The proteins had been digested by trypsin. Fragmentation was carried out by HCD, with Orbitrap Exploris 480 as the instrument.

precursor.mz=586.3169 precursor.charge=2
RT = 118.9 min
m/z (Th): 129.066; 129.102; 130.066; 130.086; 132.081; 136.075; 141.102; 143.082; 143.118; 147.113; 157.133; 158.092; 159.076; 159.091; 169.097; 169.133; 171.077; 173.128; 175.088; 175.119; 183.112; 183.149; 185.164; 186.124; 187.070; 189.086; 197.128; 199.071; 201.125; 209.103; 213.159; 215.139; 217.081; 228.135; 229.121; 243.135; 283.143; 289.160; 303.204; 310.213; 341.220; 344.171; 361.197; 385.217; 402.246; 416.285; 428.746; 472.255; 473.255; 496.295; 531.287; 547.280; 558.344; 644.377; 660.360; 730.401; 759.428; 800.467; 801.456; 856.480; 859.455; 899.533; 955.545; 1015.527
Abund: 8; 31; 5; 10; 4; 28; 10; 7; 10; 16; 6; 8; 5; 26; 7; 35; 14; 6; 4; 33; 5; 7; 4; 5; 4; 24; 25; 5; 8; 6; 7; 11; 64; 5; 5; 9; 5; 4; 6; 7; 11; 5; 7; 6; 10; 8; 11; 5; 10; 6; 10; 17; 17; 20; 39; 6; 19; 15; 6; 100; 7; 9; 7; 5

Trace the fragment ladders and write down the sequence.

The 2+ precursor ion, m/z 586.3169, has neutral mass 1170.619 Da.

y series (read from the C-terminus; start 19.018, water plus a proton):
y1 175.119: +156.101 = R
y2 361.197: +186.078 = W
y3 547.280: +186.083 = W
y4 660.360: +113.080 = L/I
y5 759.428: +99.068 = V
y6 856.480: +97.052 = P
y7 955.545: +99.065 = V
From: last y ion; to: whole peptide (MH+); difference: 216.08 = a mass that would fit D + T, or E + S

Sequence with mass gaps: [216.08 Da]VPVLWWR. Mass does not tell L from I, so L stands for either.

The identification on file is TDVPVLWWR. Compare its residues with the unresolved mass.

216.08: TD, 216.075 by calculation
Peptide mass: 1170.619 Da (calculated).

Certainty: 99%
Assignments:
175.119 → y1
361.197 → y2
547.280 → y3
660.360 → y4
759.428 → y5
856.480 → y6
428.746 → y6++
955.545 → y7
217.081 → b2
158.092 → y1-NH3
344.171 → y2-NH3
199.071 → b2-H2O
189.086 → a2
169.133 → internal VP-CO
185.164 → internal VL-CO
197.128 → internal VP
213.159 → internal VL
310.213 → internal PVL
159.091 → immonium W
Likely interfering peptide: KDYPLIEVGVLELNR [z=3] - y2 289.160, y3 402.246, y4 531.287, b7 859.455, y8 899.533